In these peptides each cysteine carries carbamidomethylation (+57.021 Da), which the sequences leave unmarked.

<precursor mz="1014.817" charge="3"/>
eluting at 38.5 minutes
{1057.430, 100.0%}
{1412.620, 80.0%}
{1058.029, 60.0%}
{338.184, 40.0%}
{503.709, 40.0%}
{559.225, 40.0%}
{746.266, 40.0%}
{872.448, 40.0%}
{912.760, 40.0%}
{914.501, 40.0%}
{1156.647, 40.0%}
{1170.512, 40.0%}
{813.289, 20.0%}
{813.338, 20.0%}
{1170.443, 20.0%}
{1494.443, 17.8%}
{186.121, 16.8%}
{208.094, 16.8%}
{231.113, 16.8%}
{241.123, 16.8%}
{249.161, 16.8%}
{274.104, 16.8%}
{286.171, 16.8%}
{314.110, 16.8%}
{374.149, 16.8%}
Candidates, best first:
1. SAKDKIEAALSDAMQALEIEDSSADDYR [0.90]
PTMs: none | Calculated mass: 3041.4135 Da | Bond coverage: 7 of 27 | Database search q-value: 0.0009 | Order not shown by the fragments: S1-A9, L10-A16, I19-E20, S22-D26, Y27-R28
Peaks accounted for: 1412.620 y12 | 1058.029 b20 2+ | 338.184 y2 | 872.448 b17 2+ | 914.501 b9 | 1170.512 y10 | 813.338 y7 | 274.104 SDA internal

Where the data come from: Experimental condition: organism: Schwanniomyces etchellsii; strain: CECT 11406; material: yeast cells. The protein sample was treated with trypsin for digestion. Analysis was carried out on TripleTOF 6600+.